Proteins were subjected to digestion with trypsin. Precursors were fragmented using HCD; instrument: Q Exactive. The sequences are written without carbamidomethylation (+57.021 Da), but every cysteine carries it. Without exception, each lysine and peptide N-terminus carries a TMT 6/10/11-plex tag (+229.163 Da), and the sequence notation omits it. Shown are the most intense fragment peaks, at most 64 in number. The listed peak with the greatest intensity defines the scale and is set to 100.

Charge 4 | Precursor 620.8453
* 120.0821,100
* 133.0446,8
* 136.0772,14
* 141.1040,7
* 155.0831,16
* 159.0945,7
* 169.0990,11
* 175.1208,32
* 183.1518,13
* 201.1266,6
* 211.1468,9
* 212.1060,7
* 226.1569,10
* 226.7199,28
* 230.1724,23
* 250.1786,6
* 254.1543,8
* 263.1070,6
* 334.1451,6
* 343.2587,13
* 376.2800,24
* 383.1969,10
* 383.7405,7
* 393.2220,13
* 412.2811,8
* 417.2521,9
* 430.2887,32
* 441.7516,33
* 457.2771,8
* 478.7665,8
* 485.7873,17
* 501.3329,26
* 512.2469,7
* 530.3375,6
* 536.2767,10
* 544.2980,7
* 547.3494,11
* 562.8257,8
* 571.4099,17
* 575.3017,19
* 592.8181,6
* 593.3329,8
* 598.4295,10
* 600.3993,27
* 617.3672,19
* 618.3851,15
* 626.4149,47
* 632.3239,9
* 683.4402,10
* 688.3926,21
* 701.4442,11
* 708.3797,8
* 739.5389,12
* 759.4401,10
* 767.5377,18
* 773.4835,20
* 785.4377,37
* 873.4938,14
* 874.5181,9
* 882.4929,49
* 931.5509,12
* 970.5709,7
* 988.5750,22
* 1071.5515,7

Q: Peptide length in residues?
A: It contains 21 residues.

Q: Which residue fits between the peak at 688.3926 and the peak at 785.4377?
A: They sit 97.0451 apart, and that matches proline (P) (residue mass 97.0528).

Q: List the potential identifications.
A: LSPVFTGGPGVEEVPPIWVDR, secure

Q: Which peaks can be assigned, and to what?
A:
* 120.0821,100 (imm(F))
* 133.0446,8 (?)
* 136.0772,14 (?)
* 141.1040,7 (?)
* 155.0831,16 (internal GP)
* 159.0945,7 (imm(W))
* 169.0990,11 (?)
* 175.1208,32 (y_1)
* 183.1518,13 (internal PI-CO)
* 201.1266,6 (?)
* 211.1468,9 (internal PI)
* 212.1060,7 (internal GGP)
* 226.1569,10 (?)
* 226.7199,28 (?)
* 230.1724,23 (tag ion)
* 250.1786,6 (?)
* 254.1543,8 (internal PGV)
* 263.1070,6 (?)
* 334.1451,6 (?)
* 343.2587,13 (b_1)
* 376.2800,24 (?)
* 383.1969,10 (internal PGVE)
* 383.7405,7 (?)
* 393.2220,13 (y_6++)
* 412.2811,8 (b_2-H2O)
* 417.2521,9 (?)
* 430.2887,32 (b_2)
* 441.7516,33 (y_7++)
* 457.2771,8 (?)
* 478.7665,8 (?)
* 485.7873,17 (?)
* 501.3329,26 (?)
* 512.2469,7 (internal PGVEE)
* 530.3375,6 (?)
* 536.2767,10 (?)
* 544.2980,7 (?)
* 547.3494,11 (?)
* 562.8257,8 (?)
* 571.4099,17 (?)
* 575.3017,19 (y_4)
* 592.8181,6 (?)
* 593.3329,8 (?)
* 598.4295,10 (?)
* 600.3993,27 (?)
* 617.3672,19 (?)
* 618.3851,15 (?)
* 626.4149,47 (b_4)
* 632.3239,9 (?)
* 683.4402,10 (?)
* 688.3926,21 (y_5)
* 701.4442,11 (?)
* 708.3797,8 (internal PPIWVD)
* 739.5389,12 (?)
* 759.4401,10 (?)
* 767.5377,18 (?)
* 773.4835,20 (b_5)
* 785.4377,37 (y_6)
* 873.4938,14 (?)
* 874.5181,9 (?)
* 882.4929,49 (y_7)
* 931.5509,12 (b_7)
* 970.5709,7 (b_8-H2O)
* 988.5750,22 (b_8)
* 1071.5515,7 (?)